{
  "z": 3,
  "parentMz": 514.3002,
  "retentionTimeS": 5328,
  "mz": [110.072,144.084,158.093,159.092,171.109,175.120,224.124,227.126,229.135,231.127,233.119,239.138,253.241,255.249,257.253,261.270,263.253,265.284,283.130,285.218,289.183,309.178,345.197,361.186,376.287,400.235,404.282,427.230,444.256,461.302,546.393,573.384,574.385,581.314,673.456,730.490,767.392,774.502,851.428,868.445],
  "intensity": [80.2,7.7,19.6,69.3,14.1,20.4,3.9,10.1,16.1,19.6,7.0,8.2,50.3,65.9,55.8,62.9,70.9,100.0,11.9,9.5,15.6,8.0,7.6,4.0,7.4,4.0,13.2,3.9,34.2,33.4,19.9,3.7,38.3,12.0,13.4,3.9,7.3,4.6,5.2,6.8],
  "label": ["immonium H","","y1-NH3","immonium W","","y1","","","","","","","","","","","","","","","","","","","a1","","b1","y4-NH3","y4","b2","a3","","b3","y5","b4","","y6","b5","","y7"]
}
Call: [+304.2071]-VGIVTWHPTAR
How sure: near certain, 99%
PTMs: a TMTpro tag on the N-terminus | Chemical formula: C65[13C]7H114N18[15N]2O17 | Monoisotopic mass: 1539.8846 Da | Precursor neutral mass: 1539.879 Da

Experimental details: Sample source (organism): Cricetulus griseus. The sample: run type: fraction series; strain: CHO-K1 GS; material: cells; extract: tryptic peptides, high pH reversed-phase fraction; fraction: fraction 4. Protease: trypsin. The instrument used was timsTOF Pro.